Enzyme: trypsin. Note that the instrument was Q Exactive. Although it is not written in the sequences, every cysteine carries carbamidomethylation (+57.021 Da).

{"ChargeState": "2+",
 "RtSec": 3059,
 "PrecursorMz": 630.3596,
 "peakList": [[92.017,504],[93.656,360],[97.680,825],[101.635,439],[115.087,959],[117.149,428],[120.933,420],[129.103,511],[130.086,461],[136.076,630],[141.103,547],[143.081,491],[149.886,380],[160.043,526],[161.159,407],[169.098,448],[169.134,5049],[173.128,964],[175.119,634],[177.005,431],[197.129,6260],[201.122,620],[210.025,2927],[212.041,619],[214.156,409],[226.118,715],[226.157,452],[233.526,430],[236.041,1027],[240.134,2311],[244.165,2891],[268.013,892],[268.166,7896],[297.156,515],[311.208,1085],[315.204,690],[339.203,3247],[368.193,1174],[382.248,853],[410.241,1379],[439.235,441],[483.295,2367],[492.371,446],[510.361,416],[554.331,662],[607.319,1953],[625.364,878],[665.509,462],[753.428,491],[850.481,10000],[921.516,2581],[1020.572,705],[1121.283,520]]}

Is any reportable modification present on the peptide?
Nope.

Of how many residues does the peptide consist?
Peptide length = 14 residues.

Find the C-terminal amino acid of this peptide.
Residue: lysine (K).

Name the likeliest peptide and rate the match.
{"AAPVAPQAAPAAPK": "99%"}

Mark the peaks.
{"y2": 244.17, "y3": 315.20, "y5": 483.30, "y6": 554.33, "y7": 625.36, "y8": 753.43, "y9": 850.48, "y10": 921.52, "b2": 143.08, "b3": 240.13, "b4": 339.20, "b5": 410.24, "y1-H2O": 129.10, "y1-NH3": 130.09, "y2-H2O": 226.16, "a2": 115.09, "a4": 311.21, "a5": 382.25, "AP-CO internal": 141.10, "AP internal": 169.10, "PV-CO internal": 169.13, "PV internal": 197.13, "PQ internal": 226.12, "APV internal": 268.17, "APQ internal": 297.16, "APQA internal": 368.19}

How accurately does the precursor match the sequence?
m/z (calc) = 630.3590; error = +1.0 ppm.

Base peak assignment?
You are looking at y9 at m/z 850.481, which corresponds to the last 9 residues (PQAAPAAPK), charge 1+.